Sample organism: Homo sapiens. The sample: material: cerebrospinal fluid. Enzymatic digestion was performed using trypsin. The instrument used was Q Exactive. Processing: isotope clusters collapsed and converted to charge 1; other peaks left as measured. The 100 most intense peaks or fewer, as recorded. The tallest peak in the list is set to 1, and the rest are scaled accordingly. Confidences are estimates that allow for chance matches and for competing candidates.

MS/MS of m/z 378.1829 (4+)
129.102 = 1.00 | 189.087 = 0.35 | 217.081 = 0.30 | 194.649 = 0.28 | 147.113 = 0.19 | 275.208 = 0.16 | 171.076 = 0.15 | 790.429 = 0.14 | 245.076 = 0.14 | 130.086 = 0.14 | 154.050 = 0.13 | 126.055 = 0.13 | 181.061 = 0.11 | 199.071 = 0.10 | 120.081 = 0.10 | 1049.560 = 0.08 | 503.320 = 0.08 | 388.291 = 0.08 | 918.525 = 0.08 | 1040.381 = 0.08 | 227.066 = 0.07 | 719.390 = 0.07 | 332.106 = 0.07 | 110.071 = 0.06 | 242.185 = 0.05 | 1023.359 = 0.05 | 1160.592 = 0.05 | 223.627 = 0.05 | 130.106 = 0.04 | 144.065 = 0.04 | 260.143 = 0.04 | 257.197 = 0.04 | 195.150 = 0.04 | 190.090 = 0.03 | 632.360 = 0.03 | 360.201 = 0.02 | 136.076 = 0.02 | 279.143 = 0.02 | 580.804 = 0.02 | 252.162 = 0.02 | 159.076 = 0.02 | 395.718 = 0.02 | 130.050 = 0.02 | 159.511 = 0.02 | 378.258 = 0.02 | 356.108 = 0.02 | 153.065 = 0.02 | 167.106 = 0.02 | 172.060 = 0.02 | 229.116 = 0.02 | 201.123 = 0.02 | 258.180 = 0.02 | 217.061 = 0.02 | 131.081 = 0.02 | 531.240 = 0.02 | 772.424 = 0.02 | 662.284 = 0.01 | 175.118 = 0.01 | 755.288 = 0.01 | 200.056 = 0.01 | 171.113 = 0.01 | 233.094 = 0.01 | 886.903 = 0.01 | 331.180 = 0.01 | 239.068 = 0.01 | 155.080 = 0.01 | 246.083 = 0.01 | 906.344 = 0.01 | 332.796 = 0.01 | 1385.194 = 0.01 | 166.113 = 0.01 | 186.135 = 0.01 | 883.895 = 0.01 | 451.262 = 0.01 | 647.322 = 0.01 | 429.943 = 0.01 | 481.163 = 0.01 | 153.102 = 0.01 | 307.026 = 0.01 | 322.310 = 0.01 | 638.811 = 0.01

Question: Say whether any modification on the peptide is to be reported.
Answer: Modifications to report: none.

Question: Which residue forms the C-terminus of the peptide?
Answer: The residue is lysine (K).

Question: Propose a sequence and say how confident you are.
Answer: SEDEMKASEDLKK, 99%

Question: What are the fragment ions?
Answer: 129.102 [y1-H2O], 130.086 [y1-NH3], 130.106 [y1-H2O M+1], 131.081 [internal AS-CO], 147.113 [y1], 159.076 [internal AS], 186.135 [y3-NH3++], 189.087 [a2], 190.090 [a2 M+1], 194.649 [y3++], 195.150 [y3++ M+1], 199.071 [b2-H2O], 201.123 [internal DL-CO], 217.081 [b2], 227.066 [internal ED-H2O], 229.116 [internal DL], 242.185 [internal LK], 245.076 [internal ED], 246.083 [internal ED M+1], 252.162 [y4++], 257.197 [y2-H2O], 258.180 [y2-NH3], 260.143 [internal MK], 275.208 [y2], 331.180 [internal MKA], 332.106 [b3], 360.201 [y6++], 388.291 [y3], 395.718 [y7++], 503.320 [y4], 580.804 [y10-H2O++], 632.360 [y5], 638.811 [y11-NH3++], 647.322 [y11++], 719.390 [y6], 772.424 [y7-H2O], 790.429 [y7], 918.525 [y8], 1049.560 [y9], 1160.592 [y10-H2O]

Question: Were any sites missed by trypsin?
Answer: 2 altogether: after K6 and K12.